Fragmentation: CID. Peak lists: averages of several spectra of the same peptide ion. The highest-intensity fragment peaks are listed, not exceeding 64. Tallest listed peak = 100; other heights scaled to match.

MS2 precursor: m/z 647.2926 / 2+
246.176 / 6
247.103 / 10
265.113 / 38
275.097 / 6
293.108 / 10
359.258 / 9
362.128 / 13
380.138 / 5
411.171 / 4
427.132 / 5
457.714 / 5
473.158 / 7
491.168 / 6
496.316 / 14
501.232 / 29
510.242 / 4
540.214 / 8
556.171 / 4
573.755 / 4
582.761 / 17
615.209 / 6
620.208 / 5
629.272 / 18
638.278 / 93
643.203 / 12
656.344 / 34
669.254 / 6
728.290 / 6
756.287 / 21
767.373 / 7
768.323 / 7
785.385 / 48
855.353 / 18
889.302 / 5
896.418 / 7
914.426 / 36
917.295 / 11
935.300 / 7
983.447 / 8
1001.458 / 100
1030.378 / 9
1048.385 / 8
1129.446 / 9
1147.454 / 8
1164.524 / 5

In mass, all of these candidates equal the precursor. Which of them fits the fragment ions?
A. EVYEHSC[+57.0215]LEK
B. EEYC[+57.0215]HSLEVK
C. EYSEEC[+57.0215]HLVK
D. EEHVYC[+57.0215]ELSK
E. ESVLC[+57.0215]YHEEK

C, i.e. EYSEEC[+57.0215]HLVK.

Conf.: near certain, 99%
Explained peaks:
  246.176 y2
  265.113 a2
  275.097 b2-H2O
  293.108 b2
  359.258 y3
  362.128 b3-H2O
  380.138 b3
  411.171 internal C[+57.0215]HL
  427.132 internal EC[+57.0215]H
  457.714 y7++
  491.168 b4-H2O
  496.316 y4
  501.232 y8++
  510.242 internal C[+57.0215]HLV
  540.214 internal EC[+57.0215]HL
  556.171 internal EEC[+57.0215]H
  573.755 y9-H2O++
  582.761 y9++
  620.208 b5-H2O
  638.278 precursor-H2O++
  656.344 y5
  767.373 y6-H2O
  785.385 y6
  896.418 y7-H2O
  914.426 y7
  917.295 b7-H2O
  935.300 b7
  983.447 y8-H2O
  1001.458 y8
  1030.378 b8-H2O
  1048.385 b8
  1129.446 b9-H2O
  1147.454 b9
  1164.524 y9